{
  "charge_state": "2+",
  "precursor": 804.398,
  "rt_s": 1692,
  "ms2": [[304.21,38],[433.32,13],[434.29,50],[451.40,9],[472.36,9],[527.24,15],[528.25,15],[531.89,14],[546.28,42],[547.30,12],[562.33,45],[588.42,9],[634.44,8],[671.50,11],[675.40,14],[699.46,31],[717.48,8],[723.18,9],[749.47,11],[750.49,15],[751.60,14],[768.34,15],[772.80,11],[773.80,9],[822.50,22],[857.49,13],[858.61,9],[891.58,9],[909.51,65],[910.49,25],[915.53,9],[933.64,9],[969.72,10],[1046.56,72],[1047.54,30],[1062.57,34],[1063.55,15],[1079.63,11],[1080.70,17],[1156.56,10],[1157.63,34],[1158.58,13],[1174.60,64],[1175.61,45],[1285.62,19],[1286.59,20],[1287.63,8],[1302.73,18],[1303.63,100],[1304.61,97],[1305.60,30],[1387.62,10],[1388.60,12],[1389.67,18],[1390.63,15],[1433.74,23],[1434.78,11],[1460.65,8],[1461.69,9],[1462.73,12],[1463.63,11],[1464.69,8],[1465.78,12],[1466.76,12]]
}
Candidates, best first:
#1 [iTRAQ8plex]-EQHSFELEER (99%)
Modified residues: an iTRAQ 8-plex tag on the N-terminus | Chemical formula: C62[13C]7H106N19[15N]O24 | Explained intensity: 52% | Bond coverage: 9 of 9 | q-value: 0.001 | Neutral mass: 1606.781 Da | Residues whose order the peaks leave open: none
Matched peaks:
304.21: y2
433.32: y3
546.28: y4
675.40: y5
822.50: y6
909.51: y7
1046.56: y8
1174.60: y9
434.29: b1
562.33: b2
699.46: b3
933.64: b5
1062.57: b6
531.89: b6 2+
1433.74: b9
717.48: b9 2+
1156.56: y9-H2O
915.53: b5-H2O
1157.63: b7-H2O
1286.59: b8-H2O
671.50: a3
547.30: y4 M+1
910.49: y7 M+1
1047.54: y8 M+1
1063.55: b6 M+1
1434.78: b9 M+1

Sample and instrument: The sample material stems from Rattus rattus. The sample: material: INS-1E insulinoma cells; strain: INS-1E. Peptides were produced with trypsin as the protease. MS/MS on LTQ Orbitrap Velos, fragmentation by CID. Fragments were measured at unit resolution, so match them within 0.5 m/z.